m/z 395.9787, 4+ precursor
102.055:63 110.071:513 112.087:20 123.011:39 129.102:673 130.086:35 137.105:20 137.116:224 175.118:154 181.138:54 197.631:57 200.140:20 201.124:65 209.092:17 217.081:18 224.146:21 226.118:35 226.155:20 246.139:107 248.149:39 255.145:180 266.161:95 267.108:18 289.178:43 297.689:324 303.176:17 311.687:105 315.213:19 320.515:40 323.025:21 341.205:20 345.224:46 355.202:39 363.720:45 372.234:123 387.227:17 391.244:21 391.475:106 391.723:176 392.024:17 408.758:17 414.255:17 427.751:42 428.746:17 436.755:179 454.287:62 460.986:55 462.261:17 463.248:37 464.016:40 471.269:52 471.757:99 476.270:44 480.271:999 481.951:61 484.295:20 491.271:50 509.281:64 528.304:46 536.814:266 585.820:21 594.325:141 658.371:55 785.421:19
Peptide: HKKDISQ[Deamidated]NKRAVR
Confidence in the match: probable, 90%
Runners-up: HKKDISQN[Deamidated]KRAVR (unlikely, 5%)
These differ only in where the modification sits.
Modifications: deamidation on Q7 | Monoisotopic mass: 1579.8907 Da | Share of listed intensity explained: 66% | Precursor neutral mass: 1579.886 Da | Order not shown by the fragments: K9-R10, A11-V12
Fragment matches (first sequence):
  175.118 y1
  345.224 y3
  315.213 y5++
  372.234 y6++
  436.755 y7++
  480.271 y8++
  320.515 y8+++
  536.814 y9++
  594.325 y10++
  658.371 y11++
  481.951 y12+++
  266.161 b2
  197.631 b3++
  509.281 b4
  255.145 b4++
  311.687 b5++
  355.202 b6++
  484.295 y4-NH3
  363.720 y6-NH3++
  471.269 y8-H2O++
  471.757 y8-NH3++
  528.304 y9-NH3++
  248.149 b2-H2O
  491.271 b4-H2O
  246.139 b4-H2O++
  303.176 b5-NH3++
  391.475 p-H2O++++
  391.723 p-NH3++++
  201.124 internal IS
  217.081 internal SQ[Deamidated]
  110.071 immonium H
  112.087 immonium R-NH3

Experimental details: Sample origin: Homo sapiens. Experimental condition: material: cell lysate; method: SILAC, Q Exactive; silac pair: MCF-10A vs MCF-7. The proteins had been digested by trypsin. Acquired with HCD fragmentation.